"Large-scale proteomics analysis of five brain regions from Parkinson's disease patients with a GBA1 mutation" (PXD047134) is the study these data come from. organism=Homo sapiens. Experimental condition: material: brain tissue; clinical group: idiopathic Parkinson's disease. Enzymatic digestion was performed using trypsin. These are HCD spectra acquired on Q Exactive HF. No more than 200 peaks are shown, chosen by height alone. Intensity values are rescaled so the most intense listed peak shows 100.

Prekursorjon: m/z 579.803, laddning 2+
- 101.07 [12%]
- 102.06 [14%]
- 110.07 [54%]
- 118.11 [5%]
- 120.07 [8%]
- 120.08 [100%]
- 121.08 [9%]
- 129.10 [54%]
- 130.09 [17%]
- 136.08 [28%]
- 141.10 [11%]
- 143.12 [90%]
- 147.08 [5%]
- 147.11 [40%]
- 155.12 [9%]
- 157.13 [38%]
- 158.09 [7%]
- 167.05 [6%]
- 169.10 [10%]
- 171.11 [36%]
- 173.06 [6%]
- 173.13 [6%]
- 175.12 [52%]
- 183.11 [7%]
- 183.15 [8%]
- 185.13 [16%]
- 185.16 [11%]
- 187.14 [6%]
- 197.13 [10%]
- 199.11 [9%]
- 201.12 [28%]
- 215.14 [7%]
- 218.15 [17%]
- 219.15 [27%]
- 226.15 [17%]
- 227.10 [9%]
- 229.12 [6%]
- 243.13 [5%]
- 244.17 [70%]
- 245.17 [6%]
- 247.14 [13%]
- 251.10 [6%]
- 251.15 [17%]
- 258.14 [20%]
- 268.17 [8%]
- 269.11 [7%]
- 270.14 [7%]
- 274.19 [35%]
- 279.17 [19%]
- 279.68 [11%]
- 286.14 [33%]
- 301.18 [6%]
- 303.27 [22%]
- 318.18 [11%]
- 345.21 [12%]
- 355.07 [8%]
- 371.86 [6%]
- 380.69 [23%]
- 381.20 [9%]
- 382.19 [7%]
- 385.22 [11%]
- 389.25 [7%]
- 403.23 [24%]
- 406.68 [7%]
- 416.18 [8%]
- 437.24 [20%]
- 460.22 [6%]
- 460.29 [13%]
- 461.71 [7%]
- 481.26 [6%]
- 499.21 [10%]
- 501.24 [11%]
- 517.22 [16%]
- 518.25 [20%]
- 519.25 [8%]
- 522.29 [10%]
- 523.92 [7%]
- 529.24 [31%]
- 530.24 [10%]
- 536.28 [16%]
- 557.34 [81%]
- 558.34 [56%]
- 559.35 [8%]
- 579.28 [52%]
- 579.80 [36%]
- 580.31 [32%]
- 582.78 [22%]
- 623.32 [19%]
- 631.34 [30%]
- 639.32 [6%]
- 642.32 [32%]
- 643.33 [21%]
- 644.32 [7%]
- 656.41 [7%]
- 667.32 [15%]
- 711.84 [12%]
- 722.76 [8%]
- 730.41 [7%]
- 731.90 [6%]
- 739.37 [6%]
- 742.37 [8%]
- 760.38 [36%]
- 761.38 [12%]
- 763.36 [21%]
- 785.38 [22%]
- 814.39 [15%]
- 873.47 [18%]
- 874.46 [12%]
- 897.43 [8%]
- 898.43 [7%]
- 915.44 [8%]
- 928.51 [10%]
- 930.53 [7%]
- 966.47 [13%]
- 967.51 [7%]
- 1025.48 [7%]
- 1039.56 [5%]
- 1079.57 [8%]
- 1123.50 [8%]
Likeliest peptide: DGILHMFTPK [secure]
Calculated monoisotopic mass: 1157.5903 Da
Matched intensity: 37%
Cleavages seen: 9 of 9
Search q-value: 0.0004
Taxon: Homo sapiens
Specificity: one end was not made by the enzyme
Labelled peaks:
| m/z | ion |
|---|---|
| 120.08 | imm(F) |
| 244.17 | y2 |
| 129.10 | y1-H2O |
| 110.07 | imm(H) |
| 147.11 | y1 |
| 760.38 | y6 |
| 579.80 | precursor(2+) |
| 286.14 | b3 |
| 580.31 | precursor(2+) iso1 |
| 380.69 | y6(2+) |
| 437.24 | y7(2+) |
| 258.14 | a3 |
| 623.32 | y5 |
| 873.47 | y7 |
| 226.15 | y2-H2O |
| 130.09 | y1-NH3 |
| 536.28 | b5 |
| 517.22 | internal-HMFT |
| 667.32 | b6 |
| 814.39 | b7 |
| 345.21 | y3 |
| 761.38 | y6 iso1 |
| 874.46 | y7 iso1 |
| 522.29 | y9(2+) |
| 121.08 | imm(F) iso1 |
| 381.20 | y6(2+) iso1 |
| 915.44 | b8 |
| 897.43 | b8-H2O |
| 742.37 | y6-H2O |
| 416.18 | internal-HMF |
| 382.19 | internal-LHM |
| 898.43 | b8-H2O iso1 |
| 245.17 | y2 iso1 |
| 173.06 | b2 |